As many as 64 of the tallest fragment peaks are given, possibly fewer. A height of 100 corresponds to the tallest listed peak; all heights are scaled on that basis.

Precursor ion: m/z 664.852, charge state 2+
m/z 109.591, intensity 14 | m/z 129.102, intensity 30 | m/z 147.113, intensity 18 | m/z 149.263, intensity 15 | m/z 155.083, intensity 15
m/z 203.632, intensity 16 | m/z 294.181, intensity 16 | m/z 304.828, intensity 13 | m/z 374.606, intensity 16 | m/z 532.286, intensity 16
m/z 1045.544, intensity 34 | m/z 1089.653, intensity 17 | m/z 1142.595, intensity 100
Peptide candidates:
- VSPGGQTAVTHFK (prob. 0.90)
Modifications: none | Monoisotopic mass: 1327.6884 Da | Explained intensity: 71% | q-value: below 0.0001 | Protein match: Uncharacterized RNA pseudouridine synthase YhcT (yhcT, P54604) | Observed mass: 1327.689 Da
Fragment matches:
y1+ +K 147.113
y2+ +F 294.181
y4+ +TH 532.286
y10+ 1045.544
y11+ +P 1142.595
y1-H2O+ 129.102
int(PG) 155.083

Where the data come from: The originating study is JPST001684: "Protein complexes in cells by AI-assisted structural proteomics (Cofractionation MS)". Material from Bacillus subtilis subsp. subtilis str. 168 was analysed. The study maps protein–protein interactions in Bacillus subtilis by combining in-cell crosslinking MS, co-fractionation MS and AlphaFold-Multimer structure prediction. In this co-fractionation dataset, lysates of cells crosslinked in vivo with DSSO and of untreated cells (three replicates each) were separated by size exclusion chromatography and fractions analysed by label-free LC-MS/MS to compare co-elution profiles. Protease used: trypsin. Acquisition instrument: Q Exactive.